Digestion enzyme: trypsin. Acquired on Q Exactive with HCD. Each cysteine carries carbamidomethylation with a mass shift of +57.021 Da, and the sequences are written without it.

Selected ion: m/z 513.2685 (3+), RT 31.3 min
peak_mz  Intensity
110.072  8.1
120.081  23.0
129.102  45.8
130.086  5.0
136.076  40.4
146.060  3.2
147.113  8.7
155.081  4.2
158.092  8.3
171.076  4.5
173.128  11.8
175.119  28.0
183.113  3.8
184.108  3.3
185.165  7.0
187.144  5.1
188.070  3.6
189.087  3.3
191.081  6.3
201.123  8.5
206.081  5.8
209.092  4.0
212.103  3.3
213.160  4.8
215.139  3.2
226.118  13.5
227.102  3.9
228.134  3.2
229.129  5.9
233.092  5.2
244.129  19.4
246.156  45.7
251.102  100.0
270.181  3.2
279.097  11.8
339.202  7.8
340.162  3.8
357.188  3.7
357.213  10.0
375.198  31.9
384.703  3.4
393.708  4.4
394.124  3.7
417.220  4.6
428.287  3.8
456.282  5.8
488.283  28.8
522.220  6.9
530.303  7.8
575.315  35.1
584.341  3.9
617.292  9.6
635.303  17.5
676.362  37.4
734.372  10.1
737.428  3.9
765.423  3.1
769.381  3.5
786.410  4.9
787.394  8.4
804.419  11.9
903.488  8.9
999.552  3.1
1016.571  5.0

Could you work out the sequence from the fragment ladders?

The 3+ precursor at m/z 513.2685 corresponds to a neutral mass of 1536.784 Da.

y ladder from the C-terminus, baseline water + proton = 19.018:
y1 175.119: +156.101 = R
y2 246.156: +71.037 = A
y3 375.198: +129.042 = E
y4 488.283: +113.085 = L/I
y5 575.315: +87.032 = S
y6 676.362: +101.047 = T
y7 804.419: +128.057 = Q
y8 903.488: +99.069 = V
y9 1016.571: +113.083 = L/I
Last y ion to MH+: 521.22 = residues not identified by this step

b ladder, read from the N-terminal end, beginning with a proton (1.007):
b2 279.097: +278.090 = a gap that may be D + Y, or F + M, or M + M(+15.99) (this step gives no order)
b3 394.124: +115.027 = D
b4 522.220: +128.096 = K
b5 635.303: +113.083 = L/I
b6 734.372: +99.069 = V

Partial sequence: <gap 278.090>DKLVQTSLEAR. I and L are not distinguished.

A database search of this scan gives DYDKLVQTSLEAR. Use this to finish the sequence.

278.090 = DY (calculated 278.090)
The whole peptide comes to 1536.778 Da, against 1536.784 measured.

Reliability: 0.99
Peak labels: 136.076: immonium Y, 158.092: y1-NH3, 171.076: internal TS-H2O, 173.128: internal SL-CO, 175.119: y1, 183.113: internal SL-H2O, 185.165: internal LV-CO, 189.087: internal TS, 201.123: internal SL, 213.160: internal LV, 228.134: internal VQ, 229.129: y2-NH3, 244.129: internal DK, 246.156: y2, 251.102: a2, 279.097: b2, 357.188: y3-H2O, 357.213: internal DKL, 375.198: y3, 393.708: y7-H2O^2, 394.124: b3, 456.282: internal DKLV, 488.283: y4, 522.220: b4, 575.315: y5, 617.292: b5-H2O, 635.303: b5, 676.362: y6, 734.372: b6, 786.410: y7-H2O, 787.394: y7-NH3, 804.419: y7, 903.488: y8, 999.552: y9-NH3, 1016.571: y9